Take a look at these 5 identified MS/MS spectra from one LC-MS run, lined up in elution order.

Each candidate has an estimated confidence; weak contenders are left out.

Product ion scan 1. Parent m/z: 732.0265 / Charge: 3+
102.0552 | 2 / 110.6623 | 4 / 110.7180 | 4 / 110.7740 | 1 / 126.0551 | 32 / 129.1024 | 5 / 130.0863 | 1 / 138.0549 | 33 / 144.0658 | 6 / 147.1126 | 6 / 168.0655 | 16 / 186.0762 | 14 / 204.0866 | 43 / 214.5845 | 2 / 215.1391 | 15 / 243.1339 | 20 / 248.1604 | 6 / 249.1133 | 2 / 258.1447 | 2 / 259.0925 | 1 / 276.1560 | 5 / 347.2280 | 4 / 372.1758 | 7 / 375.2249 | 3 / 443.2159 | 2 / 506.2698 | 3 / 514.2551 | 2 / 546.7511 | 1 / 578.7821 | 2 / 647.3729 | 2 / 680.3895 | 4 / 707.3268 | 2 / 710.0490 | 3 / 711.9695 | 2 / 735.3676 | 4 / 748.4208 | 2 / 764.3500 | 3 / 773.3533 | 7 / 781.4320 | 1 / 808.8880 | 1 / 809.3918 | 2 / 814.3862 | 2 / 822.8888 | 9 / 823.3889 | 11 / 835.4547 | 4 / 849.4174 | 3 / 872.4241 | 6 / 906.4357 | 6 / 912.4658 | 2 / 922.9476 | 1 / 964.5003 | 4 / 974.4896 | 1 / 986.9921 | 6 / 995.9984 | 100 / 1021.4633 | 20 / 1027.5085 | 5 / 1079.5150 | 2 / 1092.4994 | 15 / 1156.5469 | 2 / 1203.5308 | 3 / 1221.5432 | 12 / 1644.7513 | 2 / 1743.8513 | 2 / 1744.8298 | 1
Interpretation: SHRTVVTMDESTSNVVTK with O-linked sugar of composition HexNAc1 (+203.079 Da) (unlocalised) (90%)
Peak identities:
ion	m/z
E immonium	102.0552
y1-H2O	129.1024
y1-NH3	130.0863
ox HexNAc fragment	138.0549
ox HexNAc fragment	144.0658
y1	147.1126
ox HexNAc-2H2O	168.0655
ox HexNAc-H2O	186.0762
ox HexNAc	204.0866
y4-NH3^2	215.1391
y2	248.1604
y3	347.2280
b9^2	514.2551
b10^2	578.7821
y6	647.3729
b6	680.3895
b13-H2O^2	707.3268
y7	748.4208
b14-H2O^2	764.3500
b14^2	773.3533
b7	781.4320
b15-NH3^2	814.3862
b15^2	822.8888
b15^2 13C	823.3889
y8	835.4547
b16^2	872.4241
b8	912.4658
b17^2	922.9476
y9	964.5003
Y0^2	995.9984
b9	1027.5085
y10	1079.5150
b10	1156.5469
b15	1644.7513
b16	1743.8513

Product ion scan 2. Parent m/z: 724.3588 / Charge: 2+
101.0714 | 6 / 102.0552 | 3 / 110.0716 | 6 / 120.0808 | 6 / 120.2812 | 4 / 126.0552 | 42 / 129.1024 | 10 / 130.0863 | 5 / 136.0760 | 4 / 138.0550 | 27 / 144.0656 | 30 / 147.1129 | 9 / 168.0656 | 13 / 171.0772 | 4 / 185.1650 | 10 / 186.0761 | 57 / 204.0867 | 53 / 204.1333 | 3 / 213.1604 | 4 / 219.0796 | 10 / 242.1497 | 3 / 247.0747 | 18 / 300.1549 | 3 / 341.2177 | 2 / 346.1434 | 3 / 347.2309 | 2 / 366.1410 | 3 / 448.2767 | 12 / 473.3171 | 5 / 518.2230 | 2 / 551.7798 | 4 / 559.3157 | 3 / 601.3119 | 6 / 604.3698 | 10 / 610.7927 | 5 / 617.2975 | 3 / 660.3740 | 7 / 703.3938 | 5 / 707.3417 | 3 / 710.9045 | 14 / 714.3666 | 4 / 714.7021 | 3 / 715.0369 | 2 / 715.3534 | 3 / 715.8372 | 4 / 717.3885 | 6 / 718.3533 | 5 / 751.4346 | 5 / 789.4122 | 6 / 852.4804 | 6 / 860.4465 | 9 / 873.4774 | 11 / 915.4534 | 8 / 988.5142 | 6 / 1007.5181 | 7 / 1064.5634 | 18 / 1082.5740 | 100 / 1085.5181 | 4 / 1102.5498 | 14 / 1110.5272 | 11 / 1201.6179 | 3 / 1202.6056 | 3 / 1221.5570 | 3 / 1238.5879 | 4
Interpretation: ETTFGVTLSK and O-linked sugar of composition HexNAc1Hex1 (+365.132 Da), position not fixed by the fragments (90%)
Peak identities:
ion	m/z
a1	102.0552
F immonium	120.0808
y1-H2O	129.1024
y1-NH3	130.0863
ox HexNAc fragment	138.0550
ox HexNAc fragment	144.0656
y1	147.1129
ox HexNAc-2H2O	168.0656
ox HexNAc-H2O	186.0761
ox HexNAc	204.0867
y3	347.2309
ox HexHexNAc	366.1410
y4	448.2767
b5-H2O	518.2230
y6	604.3698
b6-H2O	617.2975
y7	751.4346
y8	852.4804
Y0	1082.5740

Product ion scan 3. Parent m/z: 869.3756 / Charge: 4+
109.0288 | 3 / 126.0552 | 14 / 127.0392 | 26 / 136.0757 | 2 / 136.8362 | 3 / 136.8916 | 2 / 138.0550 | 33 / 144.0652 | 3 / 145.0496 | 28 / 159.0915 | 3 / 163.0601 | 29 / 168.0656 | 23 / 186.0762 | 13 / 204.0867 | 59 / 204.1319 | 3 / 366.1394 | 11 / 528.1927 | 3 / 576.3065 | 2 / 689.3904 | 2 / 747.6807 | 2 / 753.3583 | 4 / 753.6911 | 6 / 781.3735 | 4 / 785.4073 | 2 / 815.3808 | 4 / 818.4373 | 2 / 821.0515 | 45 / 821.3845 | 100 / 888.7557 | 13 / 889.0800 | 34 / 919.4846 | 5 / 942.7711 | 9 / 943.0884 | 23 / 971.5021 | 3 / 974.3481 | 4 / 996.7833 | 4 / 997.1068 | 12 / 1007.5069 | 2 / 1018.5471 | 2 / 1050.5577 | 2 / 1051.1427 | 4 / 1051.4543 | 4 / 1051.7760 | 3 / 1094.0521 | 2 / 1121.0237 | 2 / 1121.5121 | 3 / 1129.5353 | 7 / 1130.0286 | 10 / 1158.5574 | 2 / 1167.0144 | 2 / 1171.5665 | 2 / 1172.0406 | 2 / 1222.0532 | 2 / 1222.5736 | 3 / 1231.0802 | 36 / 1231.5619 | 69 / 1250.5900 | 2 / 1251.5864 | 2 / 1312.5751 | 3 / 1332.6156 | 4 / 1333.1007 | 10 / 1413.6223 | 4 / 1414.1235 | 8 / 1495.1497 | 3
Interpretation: RDAMVGN(+1216.42)YTCEVTELSREGK (90%)
Cleavages seen: 7 of 19
Peak identities:
ion	m/z
Y immonium	136.0757
ox HexNAc fragment	138.0550
ox HexNAc fragment	144.0652
ox HexNAc-2H2O	168.0656
ox HexNAc-H2O	186.0762
ox HexNAc	204.0867
y2	204.1319
ox HexHexNAc	366.1394
ox Hex2HexNAc	528.1927
y5	576.3065
y6	689.3904
Y0^3	753.3583
Y0^3 13C	753.6911
y7	818.4373
Y1^3	821.0515
Y1^3 13C	821.3845
Y2^3	888.7557
y8	919.4846
Y3^3	942.7711
Y4^3	996.7833
y9	1018.5471
Y0^2	1129.5353
Y0^2 13C	1130.0286
Y1^2	1231.0802
y11	1250.5900
y11 13C	1251.5864
Y2^2	1332.6156
Y3^2	1413.6223
Y3^2 13C	1414.1235

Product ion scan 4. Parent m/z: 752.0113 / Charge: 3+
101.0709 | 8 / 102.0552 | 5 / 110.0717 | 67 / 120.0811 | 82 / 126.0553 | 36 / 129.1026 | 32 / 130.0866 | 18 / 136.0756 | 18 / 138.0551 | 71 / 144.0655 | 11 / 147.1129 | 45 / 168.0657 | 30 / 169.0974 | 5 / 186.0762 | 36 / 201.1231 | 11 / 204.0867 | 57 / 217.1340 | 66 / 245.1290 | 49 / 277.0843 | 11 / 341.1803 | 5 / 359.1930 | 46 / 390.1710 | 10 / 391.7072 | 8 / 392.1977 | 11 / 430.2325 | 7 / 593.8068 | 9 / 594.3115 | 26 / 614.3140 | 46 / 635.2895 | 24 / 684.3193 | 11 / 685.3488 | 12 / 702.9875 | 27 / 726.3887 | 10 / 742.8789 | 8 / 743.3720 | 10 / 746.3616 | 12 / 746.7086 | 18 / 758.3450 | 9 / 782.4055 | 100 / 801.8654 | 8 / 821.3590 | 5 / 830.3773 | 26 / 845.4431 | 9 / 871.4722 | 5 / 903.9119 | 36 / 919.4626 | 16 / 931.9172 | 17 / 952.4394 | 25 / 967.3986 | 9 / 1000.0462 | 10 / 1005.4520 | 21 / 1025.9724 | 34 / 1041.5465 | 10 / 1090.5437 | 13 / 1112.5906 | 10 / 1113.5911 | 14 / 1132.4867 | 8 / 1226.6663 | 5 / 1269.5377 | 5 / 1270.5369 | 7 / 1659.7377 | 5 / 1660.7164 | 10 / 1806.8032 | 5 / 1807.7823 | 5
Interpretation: FPFGSSCTGTFHPAPSAPDK plus O-linked sugar of composition HexNAc1 (+203.079 Da), site not determined (90%)
Peak identities:
ion	m/z
H immonium	110.0717
F immonium	120.0811
y1-H2O	129.1026
y1-NH3	130.0866
ox HexNAc fragment	138.0551
ox HexNAc fragment	144.0655
y1	147.1129
ox HexNAc-2H2O	168.0657
int(PA)	169.0974
ox HexNAc-H2O	186.0762
ox HexNAc	204.0867
a2	217.1340
b2	245.1290
y3-H2O	341.1803
y3	359.1930
y8^2	391.7072
b3	392.1977
y4	430.2325
y6	614.3140
y19^3	635.2895
Y0^3	684.3193
y7	685.3488
y15^2	758.3450
y8	782.4055
y16^2	801.8654
y17^2	830.3773
y18^2	903.9119
y9	919.4626
y19^2	952.4394
b10-H2O	967.3986
Y0^2	1025.9724
b11	1132.4867
b12	1269.5377
y17	1659.7377
y18	1806.8032

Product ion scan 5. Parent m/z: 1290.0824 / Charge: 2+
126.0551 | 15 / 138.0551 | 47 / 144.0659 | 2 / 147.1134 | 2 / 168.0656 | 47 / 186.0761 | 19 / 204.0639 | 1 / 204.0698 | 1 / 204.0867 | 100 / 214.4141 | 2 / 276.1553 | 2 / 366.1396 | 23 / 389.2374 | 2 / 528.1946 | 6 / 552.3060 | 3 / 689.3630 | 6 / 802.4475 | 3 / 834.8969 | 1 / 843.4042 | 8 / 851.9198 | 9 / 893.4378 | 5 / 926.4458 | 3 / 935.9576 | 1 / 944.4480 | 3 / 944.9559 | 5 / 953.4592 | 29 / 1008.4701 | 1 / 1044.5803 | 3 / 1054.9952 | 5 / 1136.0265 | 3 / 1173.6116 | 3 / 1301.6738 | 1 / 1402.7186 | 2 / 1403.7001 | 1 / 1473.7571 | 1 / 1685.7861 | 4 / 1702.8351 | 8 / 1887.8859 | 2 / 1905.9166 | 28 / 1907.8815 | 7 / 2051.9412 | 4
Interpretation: DN(+876.32)ATQEEILHYLEK (90%)
Cleavages seen: 11 of 13
Peak identities:
ion	m/z
ox HexNAc fragment	138.0551
ox HexNAc fragment	144.0659
y1	147.1134
ox HexNAc-2H2O	168.0656
ox HexNAc-H2O	186.0761
ox HexNAc	204.0867
y2	276.1553
ox HexHexNAc	366.1396
y3	389.2374
ox Hex2HexNAc	528.1946
y4	552.3060
y5	689.3630
y6	802.4475
Y0^2	851.9198
Y1^2	953.4592
y8	1044.5803
Y2^2	1054.9952
Y3^2	1136.0265
y9	1173.6116
y10	1301.6738
y11	1402.7186
y12	1473.7571
Y0	1702.8351
Y1	1905.9166
Y1+Fuc	2051.9412

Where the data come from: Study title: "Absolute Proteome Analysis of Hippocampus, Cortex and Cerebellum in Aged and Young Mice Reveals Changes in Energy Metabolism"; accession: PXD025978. Organism: Mus musculus. Experimental condition: strain: C57BL/10J; extract: SDS lysate, MED FASP LysC and trypsin digest. The digestion used trypsin. Precursors were fragmented using HCD; instrument: Q Exactive HF.